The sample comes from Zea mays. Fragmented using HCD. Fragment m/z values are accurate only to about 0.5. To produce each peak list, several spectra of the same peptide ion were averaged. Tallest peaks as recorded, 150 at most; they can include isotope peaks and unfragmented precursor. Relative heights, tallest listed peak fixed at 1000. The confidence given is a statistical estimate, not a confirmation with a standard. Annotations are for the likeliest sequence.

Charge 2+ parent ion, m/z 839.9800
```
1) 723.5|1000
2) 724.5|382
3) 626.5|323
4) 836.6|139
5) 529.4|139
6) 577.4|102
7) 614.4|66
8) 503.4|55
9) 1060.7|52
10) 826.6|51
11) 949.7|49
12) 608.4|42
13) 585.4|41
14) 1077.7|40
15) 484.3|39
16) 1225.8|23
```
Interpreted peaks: y5 529.4 | y6 626.5 | y7 723.5 | y8 836.6 | y9 949.7 | y10 1077.7 | y6-18 608.4 | y10-17 1060.7 | b5-17 585.4 | b7-17 826.6 | y7 iso1 724.5
Proposed peptide: LVQNFQLLPPPGLDK (probable)
Formula: C79H127N19O21 | Share of listed intensity explained: 89% | Cleavages seen: 6 of 14